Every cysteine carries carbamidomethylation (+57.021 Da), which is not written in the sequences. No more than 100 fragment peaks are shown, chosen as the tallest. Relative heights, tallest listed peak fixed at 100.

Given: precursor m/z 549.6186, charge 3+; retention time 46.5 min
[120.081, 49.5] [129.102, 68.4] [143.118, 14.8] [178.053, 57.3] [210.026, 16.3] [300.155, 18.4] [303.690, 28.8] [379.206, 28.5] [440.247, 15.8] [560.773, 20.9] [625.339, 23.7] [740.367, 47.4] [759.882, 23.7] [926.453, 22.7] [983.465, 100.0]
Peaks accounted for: 379.206 y3+, 625.339 y5+, 740.367 y6+, 926.453 y7+, 983.465 y8+, 560.773 y9++, 759.882 y13++, 300.155 internal GIE, 120.081 imm F
Ranking: {"KGIEVHGWDFVGFR": "99%"}
Mods: none; Theoretical neutral mass: 1645.8365 Da; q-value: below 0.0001; Protein match: Pyrophosphate--fructose 6-phosphate 1-phosphotransferase (pfp, Q9AGC0); Measured neutral mass: 1645.834 Da

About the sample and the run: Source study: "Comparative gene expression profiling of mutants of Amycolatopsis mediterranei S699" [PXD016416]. The biological material was derived from Amycolatopsis mediterranei S699. Conditions of this sample: material: cells. Protease used: trypsin. MS instrument: Q Exactive.